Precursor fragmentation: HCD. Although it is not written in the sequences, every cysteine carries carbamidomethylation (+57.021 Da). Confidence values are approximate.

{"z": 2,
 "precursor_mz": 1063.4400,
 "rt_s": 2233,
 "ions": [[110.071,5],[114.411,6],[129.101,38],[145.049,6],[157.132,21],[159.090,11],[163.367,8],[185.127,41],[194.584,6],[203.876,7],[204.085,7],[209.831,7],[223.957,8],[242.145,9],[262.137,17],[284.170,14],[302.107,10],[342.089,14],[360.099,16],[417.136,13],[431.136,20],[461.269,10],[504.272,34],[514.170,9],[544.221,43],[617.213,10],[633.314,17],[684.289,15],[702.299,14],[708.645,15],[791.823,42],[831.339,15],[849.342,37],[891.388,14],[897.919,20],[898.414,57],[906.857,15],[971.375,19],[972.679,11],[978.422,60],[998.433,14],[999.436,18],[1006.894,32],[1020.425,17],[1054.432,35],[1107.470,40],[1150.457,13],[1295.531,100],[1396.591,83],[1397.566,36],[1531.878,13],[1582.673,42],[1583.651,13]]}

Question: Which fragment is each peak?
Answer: 262.137 y2 +KD | 504.272 y4 +NK | 633.314 y5 +E | 891.388 y7 +EE | 978.422 y8 +S | 1107.470 y9 +E | 1295.531 y11 +GM | 791.823 y13^2 +WT | 849.342 y14^2 +D | 906.857 y15^2 +D | 971.375 y16^2 +E | 1006.894 y17^2 +A | 185.127 b2 +LA | 544.221 b5 +EDD | 831.339 b7 +WT | 157.132 a2 | 1054.432 precursor-18^2 | 342.089 int EDD-18 | 360.099 int EDD | 417.136 int DDW | 431.136 int AEDD | 159.090 immonium W

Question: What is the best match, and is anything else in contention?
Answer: LAEDDWTGMESEEENKKD, confident, 99%